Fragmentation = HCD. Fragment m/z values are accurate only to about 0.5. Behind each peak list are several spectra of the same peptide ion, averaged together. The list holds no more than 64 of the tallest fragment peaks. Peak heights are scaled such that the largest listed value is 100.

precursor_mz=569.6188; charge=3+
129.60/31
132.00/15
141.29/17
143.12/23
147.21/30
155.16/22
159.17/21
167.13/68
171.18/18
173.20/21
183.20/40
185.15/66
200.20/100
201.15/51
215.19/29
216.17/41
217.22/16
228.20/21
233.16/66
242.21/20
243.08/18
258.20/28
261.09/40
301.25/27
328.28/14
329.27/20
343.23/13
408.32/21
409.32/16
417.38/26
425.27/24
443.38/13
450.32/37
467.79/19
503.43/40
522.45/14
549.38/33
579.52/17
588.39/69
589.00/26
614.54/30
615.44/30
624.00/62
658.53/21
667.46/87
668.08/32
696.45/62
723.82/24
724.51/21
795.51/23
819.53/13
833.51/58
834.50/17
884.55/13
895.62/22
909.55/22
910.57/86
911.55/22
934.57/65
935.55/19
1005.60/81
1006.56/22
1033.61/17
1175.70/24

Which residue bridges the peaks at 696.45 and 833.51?
Difference 137.06, in line with histidine (H) (residue mass 137.06).

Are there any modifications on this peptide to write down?
None to report.

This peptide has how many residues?
Residue count: 16.

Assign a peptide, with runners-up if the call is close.
1) EMISAGLATHFVSSEK, probability 99%

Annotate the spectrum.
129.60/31 [unassigned]
132.00/15 [unassigned]
141.29/17 [unassigned]
143.12/23 [unassigned]
147.21/30 [y_1]
155.16/22 [unassigned]
159.17/21 [unassigned]
167.13/68 [unassigned]
171.18/18 [unassigned]
173.20/21 [unassigned]
183.20/40 [unassigned]
185.15/66 [unassigned]
200.20/100 [unassigned]
201.15/51 [unassigned]
215.19/29 [unassigned]
216.17/41 [unassigned]
217.22/16 [unassigned]
228.20/21 [unassigned]
233.16/66 [a_2]
242.21/20 [unassigned]
243.08/18 [unassigned]
258.20/28 [y_2-H2O]
261.09/40 [b_2]
301.25/27 [unassigned]
328.28/14 [unassigned]
329.27/20 [unassigned]
343.23/13 [unassigned]
408.32/21 [unassigned]
409.32/16 [unassigned]
417.38/26 [y_7 2+]
425.27/24 [unassigned]
443.38/13 [unassigned]
450.32/37 [y_4]
467.79/19 [y_8 2+]
503.43/40 [y_9 2+]
522.45/14 [unassigned]
549.38/33 [y_5]
579.52/17 [unassigned]
588.39/69 [y_11 2+]
589.00/26 [unassigned]
614.54/30 [unassigned]
615.44/30 [unassigned]
624.00/62 [y_12 2+]
658.53/21 [y_13-H2O 2+]
667.46/87 [y_13 2+]
668.08/32 [unassigned]
696.45/62 [y_6]
723.82/24 [y_14 2+]
724.51/21 [unassigned]
795.51/23 [unassigned]
819.53/13 [unassigned]
833.51/58 [y_7]
834.50/17 [y_7 M+1]
884.55/13 [unassigned]
895.62/22 [unassigned]
909.55/22 [unassigned]
910.57/86 [unassigned]
911.55/22 [unassigned]
934.57/65 [y_8]
935.55/19 [y_8 M+1]
1005.60/81 [y_9]
1006.56/22 [y_9 M+1]
1033.61/17 [unassigned]
1175.70/24 [y_11]